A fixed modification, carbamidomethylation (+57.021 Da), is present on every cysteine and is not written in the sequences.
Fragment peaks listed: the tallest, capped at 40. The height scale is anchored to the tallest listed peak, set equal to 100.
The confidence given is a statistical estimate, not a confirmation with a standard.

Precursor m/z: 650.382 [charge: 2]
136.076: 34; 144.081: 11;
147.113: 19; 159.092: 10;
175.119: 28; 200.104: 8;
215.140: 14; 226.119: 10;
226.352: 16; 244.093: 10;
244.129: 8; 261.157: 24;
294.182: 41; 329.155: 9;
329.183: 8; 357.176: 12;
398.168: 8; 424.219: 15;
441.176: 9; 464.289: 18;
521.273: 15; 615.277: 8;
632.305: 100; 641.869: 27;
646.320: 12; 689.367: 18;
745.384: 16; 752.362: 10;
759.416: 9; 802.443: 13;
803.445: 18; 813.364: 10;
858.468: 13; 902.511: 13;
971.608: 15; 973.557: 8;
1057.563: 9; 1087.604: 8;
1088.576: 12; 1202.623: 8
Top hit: RGDGLFLPAVVR, probability 90%
PTMs: none
Monoisotopic mass: 1298.7459 Da
Backbone bonds with an ion: 4 of 11
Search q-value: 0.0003
Order not fixed by the main ion series: R1-D3, G4-F6, P8-V11
Fragment annotation: 175.119 (y1); 641.869 (parent-NH3^2); 971.608 (y9); 646.320 (b6); 759.416 (b7); 329.155 (b3)

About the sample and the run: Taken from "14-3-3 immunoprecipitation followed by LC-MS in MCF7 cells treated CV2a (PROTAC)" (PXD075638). The sample analysed here came from Homo sapiens. Protease: trypsin. MS instrument: Orbitrap Exploris 480 | fragmentation: HCD.